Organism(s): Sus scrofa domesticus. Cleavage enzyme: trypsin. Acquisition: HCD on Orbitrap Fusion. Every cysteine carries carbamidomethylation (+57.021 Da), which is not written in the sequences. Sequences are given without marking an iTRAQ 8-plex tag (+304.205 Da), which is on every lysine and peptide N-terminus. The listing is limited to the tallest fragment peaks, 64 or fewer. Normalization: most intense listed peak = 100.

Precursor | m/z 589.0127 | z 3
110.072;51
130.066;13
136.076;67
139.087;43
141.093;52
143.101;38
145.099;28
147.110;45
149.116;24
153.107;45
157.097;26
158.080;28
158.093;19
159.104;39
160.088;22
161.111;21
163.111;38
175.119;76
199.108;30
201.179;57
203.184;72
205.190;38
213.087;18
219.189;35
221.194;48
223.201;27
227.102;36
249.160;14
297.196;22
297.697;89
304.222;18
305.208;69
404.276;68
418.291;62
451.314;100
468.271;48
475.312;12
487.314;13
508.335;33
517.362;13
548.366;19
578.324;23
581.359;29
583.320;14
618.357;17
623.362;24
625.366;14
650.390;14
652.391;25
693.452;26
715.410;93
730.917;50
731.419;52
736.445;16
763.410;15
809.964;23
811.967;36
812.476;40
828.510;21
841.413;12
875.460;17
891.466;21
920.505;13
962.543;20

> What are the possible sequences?
- YLAERIPTLQTR	confident

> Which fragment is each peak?
136.076 [imm Y], 158.093 [y1-NH3], 175.119 [y1], 468.271 [b1], 581.359 [b2], 618.357 [y5], 652.391 [b3], 715.410 [y6], 920.505 [b5-NH3]

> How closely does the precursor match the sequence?
theoretical_mz=589.0140; error=-2.2 ppm.

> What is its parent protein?
Troponin I, cardiac muscle (TNNI1, A0A8D0PVN4), residues 164 to 175.

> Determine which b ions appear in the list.
b1, b2 and b3.

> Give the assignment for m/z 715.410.
m/z 715.410 is due to y6, that is, the last 6 residues (PTLQTR), charge 1+.